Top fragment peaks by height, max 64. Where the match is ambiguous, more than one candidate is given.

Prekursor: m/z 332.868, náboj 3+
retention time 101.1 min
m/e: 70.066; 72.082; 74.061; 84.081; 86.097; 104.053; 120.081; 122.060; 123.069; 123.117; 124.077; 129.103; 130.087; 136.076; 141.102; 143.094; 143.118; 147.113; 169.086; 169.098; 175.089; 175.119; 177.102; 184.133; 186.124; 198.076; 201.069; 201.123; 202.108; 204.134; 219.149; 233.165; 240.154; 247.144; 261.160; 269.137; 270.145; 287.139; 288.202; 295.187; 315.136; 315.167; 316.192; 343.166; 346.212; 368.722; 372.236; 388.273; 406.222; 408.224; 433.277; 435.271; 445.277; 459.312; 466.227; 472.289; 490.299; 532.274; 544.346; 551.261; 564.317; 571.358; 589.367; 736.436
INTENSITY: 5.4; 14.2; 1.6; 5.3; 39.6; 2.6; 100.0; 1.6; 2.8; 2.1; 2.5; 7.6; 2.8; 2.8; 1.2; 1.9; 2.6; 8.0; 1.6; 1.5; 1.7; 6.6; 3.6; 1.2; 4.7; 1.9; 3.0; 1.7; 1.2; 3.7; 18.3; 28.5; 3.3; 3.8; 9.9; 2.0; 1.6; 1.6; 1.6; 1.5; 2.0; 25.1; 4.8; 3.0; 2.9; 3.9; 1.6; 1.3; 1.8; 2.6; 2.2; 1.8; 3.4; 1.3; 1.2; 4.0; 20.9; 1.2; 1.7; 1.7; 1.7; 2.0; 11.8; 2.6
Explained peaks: Imm-V (72.08), y1^2+ (74.06), Imm-K-NH3 (84.08), Imm-L/I (86.10), Imm-F (120.08), y1-H2O (129.10), y1-NH3 (130.09), y1 (147.11), int(FV-CO) (219.15), a2 (233.17), int(FV) (247.14), b2 (261.16), y5^2+ (295.19), y6^2+ (368.72), y3 (433.28), y4-H2O (472.29), y4 (490.30), b5 (564.32), y5-H2O (571.36), y5 (589.37), y6 (736.44)
Peptide: FLFVGTK[Carbamidomethyl]K
P(correct): 0.75
Other candidates: n/a
Neutral mass: 995.582 Da

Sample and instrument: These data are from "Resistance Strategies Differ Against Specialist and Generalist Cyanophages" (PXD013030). Sample conditions: organism: Synechococcus; treatment: cyanophage infection. The digest was prepared with trypsin. For these measurements the instrument was Q Exactive and fragmentation was done by HCD.